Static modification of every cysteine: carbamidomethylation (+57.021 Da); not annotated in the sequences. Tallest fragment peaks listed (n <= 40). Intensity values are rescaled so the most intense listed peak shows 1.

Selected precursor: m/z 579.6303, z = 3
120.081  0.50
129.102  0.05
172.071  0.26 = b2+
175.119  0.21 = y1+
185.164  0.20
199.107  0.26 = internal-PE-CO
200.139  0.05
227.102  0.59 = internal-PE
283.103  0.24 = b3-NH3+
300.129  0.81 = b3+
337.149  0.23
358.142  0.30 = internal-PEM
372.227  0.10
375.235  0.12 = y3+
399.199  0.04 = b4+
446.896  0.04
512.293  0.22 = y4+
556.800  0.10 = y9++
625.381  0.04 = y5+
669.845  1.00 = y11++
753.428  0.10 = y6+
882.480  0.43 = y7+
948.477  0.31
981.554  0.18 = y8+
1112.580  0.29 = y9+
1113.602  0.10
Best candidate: GNQVPEMVEQLHSIR (prob. 99%)
Mods: none | Formula: C73H121N23O24S | Theoretical neutral mass: 1735.8676 Da | Backbone bonds with an ion: 11 of 14 | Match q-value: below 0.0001 | Source protein: TetR family transcriptional regulator (PP_1968, Q88LG5) | Position in protein: 116-130

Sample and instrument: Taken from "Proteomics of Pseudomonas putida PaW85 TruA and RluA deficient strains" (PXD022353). The analysed material came from Pseudomonas putida KT2440. Sample details: strain: PaW85 (KT2440 isogenic); material: whole cells; genotype: wild type; medium: M9 glucose + casamino acids; time: mid-log phase. Digestion was done with trypsin. Instrument for these spectra: LTQ Orbitrap XL.